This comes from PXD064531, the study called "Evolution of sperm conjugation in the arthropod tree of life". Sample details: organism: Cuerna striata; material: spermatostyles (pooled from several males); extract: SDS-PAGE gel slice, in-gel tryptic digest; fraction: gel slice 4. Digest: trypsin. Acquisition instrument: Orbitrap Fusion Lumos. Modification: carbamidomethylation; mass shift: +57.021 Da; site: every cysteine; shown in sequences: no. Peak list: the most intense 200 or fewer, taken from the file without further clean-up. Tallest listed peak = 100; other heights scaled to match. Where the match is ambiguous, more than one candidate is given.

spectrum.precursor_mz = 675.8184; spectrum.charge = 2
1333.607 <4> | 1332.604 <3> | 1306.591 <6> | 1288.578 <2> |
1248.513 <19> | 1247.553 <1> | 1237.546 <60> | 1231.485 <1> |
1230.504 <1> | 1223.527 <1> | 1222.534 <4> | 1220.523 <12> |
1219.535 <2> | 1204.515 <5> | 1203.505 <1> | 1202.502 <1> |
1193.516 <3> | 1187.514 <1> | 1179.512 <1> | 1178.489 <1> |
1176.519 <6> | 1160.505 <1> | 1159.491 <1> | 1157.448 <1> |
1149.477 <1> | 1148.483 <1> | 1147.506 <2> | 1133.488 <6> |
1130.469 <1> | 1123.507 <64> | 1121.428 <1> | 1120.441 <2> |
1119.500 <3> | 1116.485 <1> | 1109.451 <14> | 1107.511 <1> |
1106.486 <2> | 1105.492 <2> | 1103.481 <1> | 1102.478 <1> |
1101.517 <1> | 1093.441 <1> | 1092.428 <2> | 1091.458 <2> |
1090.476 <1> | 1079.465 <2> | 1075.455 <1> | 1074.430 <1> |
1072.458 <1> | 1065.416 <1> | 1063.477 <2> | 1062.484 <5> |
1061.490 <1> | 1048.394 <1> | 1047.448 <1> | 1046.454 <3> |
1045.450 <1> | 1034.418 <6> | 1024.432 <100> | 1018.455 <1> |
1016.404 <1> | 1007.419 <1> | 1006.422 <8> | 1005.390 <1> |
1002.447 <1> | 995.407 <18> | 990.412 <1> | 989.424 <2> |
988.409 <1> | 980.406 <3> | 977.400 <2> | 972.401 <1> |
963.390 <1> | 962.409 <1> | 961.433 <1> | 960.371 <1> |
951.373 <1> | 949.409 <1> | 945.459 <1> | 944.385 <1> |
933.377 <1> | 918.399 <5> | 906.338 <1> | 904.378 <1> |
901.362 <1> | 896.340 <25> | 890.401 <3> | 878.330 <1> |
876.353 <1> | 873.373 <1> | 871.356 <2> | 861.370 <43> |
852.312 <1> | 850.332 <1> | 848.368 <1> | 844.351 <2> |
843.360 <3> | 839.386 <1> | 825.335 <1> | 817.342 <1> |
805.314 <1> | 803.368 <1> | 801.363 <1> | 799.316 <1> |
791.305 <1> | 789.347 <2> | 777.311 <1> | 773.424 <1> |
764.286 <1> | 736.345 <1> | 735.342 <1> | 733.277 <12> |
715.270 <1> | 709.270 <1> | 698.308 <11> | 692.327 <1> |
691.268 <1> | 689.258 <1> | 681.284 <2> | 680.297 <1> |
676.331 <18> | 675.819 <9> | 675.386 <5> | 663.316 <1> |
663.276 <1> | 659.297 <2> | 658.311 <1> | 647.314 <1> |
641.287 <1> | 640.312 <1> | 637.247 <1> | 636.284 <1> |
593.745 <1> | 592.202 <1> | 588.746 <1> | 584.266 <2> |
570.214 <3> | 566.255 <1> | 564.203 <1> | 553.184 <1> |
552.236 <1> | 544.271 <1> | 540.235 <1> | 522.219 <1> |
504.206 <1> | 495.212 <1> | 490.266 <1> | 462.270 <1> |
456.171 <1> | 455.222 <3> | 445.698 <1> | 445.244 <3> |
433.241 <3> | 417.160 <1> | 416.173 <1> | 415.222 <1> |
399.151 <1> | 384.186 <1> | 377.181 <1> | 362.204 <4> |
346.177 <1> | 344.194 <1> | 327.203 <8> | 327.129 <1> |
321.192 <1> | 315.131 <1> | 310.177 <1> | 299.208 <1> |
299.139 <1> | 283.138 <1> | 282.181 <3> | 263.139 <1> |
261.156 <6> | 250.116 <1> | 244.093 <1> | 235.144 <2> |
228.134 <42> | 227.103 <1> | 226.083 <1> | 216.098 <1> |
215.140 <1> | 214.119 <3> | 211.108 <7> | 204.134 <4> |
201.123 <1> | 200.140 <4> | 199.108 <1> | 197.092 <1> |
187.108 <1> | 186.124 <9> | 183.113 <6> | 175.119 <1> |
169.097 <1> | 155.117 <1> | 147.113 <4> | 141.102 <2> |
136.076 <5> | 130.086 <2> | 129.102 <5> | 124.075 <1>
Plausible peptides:
  INVYYNEATGGK, carrying a sodium ion in place of a proton (+21.982 Da) at an undetermined site [probable, 90%]
Fragment assignments: 129.102 = y1-H2O, 130.086 = y1-NH3, 136.076 = Y immonium, 147.113 = y1, 186.124 = y2-H2O, 187.108 = y2-NH3, 200.140 = a2, 204.134 = y2, 211.108 = b2-NH3, 214.119 = internal NV, 216.098 = internal TGG, 228.134 = b2, 235.144 = internal VY-CO, 261.156 = y3, 263.139 = internal VY, 299.208 = a3, 310.177 = b3-NH3, 327.203 = b3, 344.194 = y4-H2O, 362.204 = y4, 377.181 = internal NVY, 433.241 = y5, 462.270 = a4, 490.266 = b4, 504.206 = y9-NH3++, 566.255 = y6-H2O, 584.266 = y6, 592.202 = internal YYNE[Cation:Na], 675.819 = prec++, 680.297 = y7-H2O, 681.284 = y7-NH3, 698.308 = y7, 843.360 = y8-H2O, 844.351 = y8-NH3, 861.370 = y8, 890.401 = a7, 918.399 = b7, 972.401 = b8-NH3, 1006.422 = y9-H2O, 1007.419 = y9-H2O 13C, 1024.432 = y9, 1062.484 = a9, 1090.476 = b9, 1105.492 = y10-H2O, 1106.486 = y10-H2O 13C, 1123.507 = y10, 1130.469 = b10-NH3, 1147.506 = b10, 1204.515 = b11, 1219.535 = y11-H2O, 1220.523 = y11-NH3, 1237.546 = y11